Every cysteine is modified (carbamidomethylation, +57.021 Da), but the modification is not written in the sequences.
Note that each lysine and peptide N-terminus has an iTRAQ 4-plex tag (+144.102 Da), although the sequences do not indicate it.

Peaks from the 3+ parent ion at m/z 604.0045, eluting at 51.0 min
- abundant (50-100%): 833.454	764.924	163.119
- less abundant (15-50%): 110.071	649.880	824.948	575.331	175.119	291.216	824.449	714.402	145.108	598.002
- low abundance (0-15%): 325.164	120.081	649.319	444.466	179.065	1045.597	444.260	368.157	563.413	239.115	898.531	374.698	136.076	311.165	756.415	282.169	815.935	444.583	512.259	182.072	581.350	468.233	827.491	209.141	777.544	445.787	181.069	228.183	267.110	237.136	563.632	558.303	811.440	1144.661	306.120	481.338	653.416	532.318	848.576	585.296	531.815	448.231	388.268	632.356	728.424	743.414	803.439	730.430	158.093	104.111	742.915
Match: HTEHVFALRPVGFR
Certainty: confident
Intensity explained: 50% | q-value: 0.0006 | Source protein: Integrin beta-5 (ITGB5, P18084) | Taxon: Homo sapiens | Neutral mass: 1808.992 Da | Residues the ladder does not order: A7-R9, P10-F13
Interpreted peaks: immonium H at 110.07 | immonium F at 120.08 | whole tag at 145.11 | y1-NH3 at 158.09 | y1 at 175.12 | HV-CO internal at 209.14 | HV internal at 237.14 | EH-CO internal at 239.12 | EH internal at 267.11 | b1 at 282.17 | b4^2+ at 325.16 | TEH internal at 368.16 | b5^2+ at 374.70 | b6^2+ at 448.23 | b3 at 512.26 | y9^2+ at 531.82 | y9^2+ isotope at 532.32 | y5-NH3 at 558.30 | y5 at 575.33 | y10^2+ at 581.35 | precursor-H2O^3+ at 598.00 | b4 at 649.32 | y11^2+ at 649.88 | y12^2+ at 714.40 | y13-NH3^2+ at 756.42 | y13^2+ at 764.92 | y7-NH3 at 827.49 | y8-NH3 at 898.53 | y9-NH3 at 1045.60 | y10-NH3 at 1144.66

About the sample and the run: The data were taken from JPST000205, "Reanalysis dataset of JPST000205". The biological source of the sample is Homo sapiens. The peptides result from digestion with trypsin. Spectra from LTQ Orbitrap Velos.